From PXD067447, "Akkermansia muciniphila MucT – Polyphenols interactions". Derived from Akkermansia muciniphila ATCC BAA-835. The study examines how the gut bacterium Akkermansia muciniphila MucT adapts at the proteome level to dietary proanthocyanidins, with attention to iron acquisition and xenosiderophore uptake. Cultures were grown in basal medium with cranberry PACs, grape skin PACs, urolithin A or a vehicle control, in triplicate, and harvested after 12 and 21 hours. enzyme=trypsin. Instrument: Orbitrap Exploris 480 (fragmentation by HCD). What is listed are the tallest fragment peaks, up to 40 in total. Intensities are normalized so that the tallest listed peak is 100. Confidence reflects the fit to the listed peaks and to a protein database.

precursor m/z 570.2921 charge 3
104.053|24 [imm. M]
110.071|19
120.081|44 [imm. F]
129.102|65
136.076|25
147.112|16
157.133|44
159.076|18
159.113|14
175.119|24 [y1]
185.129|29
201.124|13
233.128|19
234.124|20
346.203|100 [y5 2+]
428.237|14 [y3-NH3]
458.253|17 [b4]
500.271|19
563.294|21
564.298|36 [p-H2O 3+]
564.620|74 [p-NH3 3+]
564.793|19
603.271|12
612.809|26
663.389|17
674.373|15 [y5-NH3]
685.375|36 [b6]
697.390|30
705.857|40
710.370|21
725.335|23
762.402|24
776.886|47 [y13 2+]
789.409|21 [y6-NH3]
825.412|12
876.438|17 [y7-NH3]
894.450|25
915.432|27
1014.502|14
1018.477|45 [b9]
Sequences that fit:
#1 RGPFLNMSDFVNRR 0.90
Calculated monoisotopic mass: 1707.8627 Da | Precursor error: -4.8 ppm | Share of listed intensity explained: 46% | Bond coverage: 5 of 13 | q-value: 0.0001 | Neutral mass: 1707.854 Da | Order taken from the database: G2-F4, L5-N6, M7-D9, F10-R13